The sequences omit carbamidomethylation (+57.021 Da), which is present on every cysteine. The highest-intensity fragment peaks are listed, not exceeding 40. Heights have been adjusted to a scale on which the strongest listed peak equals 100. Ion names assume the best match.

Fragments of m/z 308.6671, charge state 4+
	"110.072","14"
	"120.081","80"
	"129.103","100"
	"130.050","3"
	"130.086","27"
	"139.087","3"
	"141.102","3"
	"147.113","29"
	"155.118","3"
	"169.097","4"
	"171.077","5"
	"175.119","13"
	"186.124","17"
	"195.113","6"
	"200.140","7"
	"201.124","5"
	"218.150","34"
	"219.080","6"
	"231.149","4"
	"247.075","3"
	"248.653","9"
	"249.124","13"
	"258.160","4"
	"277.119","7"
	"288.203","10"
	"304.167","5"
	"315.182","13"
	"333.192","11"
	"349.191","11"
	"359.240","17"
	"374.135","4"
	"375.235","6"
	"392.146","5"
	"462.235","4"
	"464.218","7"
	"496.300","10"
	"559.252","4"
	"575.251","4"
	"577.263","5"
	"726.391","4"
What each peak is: 175.119 y1 +R, 288.203 y2 +L, 359.240 y3 +A, 496.300 y4 +H, 248.653 y4^2, 726.391 y6 +TE, 464.218 b8-17^2, 304.167 prec-18^4, 110.072 Imm-H, 120.081 Imm-F
Possible sequences:
- TKFETEHALR, probability 99%
Mods: none; Chemical formula: C54H86N16O17; Precursor mass error: +2.9 ppm; Explained intensity: 33%; Cleavages seen: 5 of 9; Protein match: Keratin, type I cytoskeletal 19 (Krt19, P19001); Location: 170-179
Likely interfering peptide: GKFEDMAK, 3+, precursor 309.15. Ions: 147.113 y1, 186.124 b2, 218.150 y2, 333.192 b3, 349.191 y3, 462.235 b4, 577.263 b5

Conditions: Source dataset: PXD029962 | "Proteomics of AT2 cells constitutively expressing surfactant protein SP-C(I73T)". The sample was prepared from Mus musculus. Conditions of this sample: strain: C57BL/6J; material: isolated lung alveolar type 2 cells; genotype: Sftpc I73T knock-in (I73T/CreERT). Protein digestion was performed with trypsin. Mass spectrometer Q Exactive HF, fragmentation HCD.